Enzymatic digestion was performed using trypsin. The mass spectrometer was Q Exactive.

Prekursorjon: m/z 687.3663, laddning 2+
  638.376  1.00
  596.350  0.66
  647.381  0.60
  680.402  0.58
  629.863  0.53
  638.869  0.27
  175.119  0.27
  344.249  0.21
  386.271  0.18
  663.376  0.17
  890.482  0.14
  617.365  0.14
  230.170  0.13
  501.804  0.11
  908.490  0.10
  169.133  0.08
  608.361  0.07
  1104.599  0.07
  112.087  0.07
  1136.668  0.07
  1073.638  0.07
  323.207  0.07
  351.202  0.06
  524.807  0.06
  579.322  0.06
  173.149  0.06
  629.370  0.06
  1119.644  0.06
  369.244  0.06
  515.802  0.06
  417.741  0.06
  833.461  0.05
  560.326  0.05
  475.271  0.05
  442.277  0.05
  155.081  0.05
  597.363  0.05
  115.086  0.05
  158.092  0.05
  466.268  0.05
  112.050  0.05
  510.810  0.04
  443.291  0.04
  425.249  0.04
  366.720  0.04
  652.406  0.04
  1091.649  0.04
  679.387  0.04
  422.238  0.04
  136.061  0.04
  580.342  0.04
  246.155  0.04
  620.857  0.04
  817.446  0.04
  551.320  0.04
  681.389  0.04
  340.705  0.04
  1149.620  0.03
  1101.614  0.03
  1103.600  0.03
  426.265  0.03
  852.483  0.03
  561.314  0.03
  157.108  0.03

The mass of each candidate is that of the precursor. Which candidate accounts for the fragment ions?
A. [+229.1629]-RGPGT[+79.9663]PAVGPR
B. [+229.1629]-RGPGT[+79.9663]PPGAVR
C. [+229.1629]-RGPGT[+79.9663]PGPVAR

Option C, [+229.1629]-RGPGT[+79.9663]PGPVAR. The number of matched b and y ions is 5 for A, 5 for B and 7 for C.

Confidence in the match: almost certain
Ions assigned: 112.087 R-NH3 immonium | 155.081 int GP | 157.108 y(1)-H2O | 158.092 y(1)-NH3 | 175.119 y(1) | 230.170 tag ion | 246.155 y(2) | 340.705 b(5)-H3PO4 2+ | 351.202 int PGPV | 386.271 b(1) | 417.741 b(7)-H3PO4 2+ | 422.238 int PGPVA | 425.249 y(4)-NH3 | 426.265 b(2)-NH3 | 442.277 y(4) | 443.291 b(2) | 466.268 b(8)-H3PO4 2+ | 515.802 b(9)-H3PO4 2+ | 551.320 b(10)-H3PO4 2+ | 579.322 y(6)-NH3 | 580.342 b(4)-NH3 | 596.350 y(6) | 597.363 b(4) | 638.376 precursor-H3PO4 2+ | 679.387 y(7)-H3PO4 | 680.402 b(5)-H3PO4 | 833.461 y(9)-H3PO4 | 890.482 y(10)-H3PO4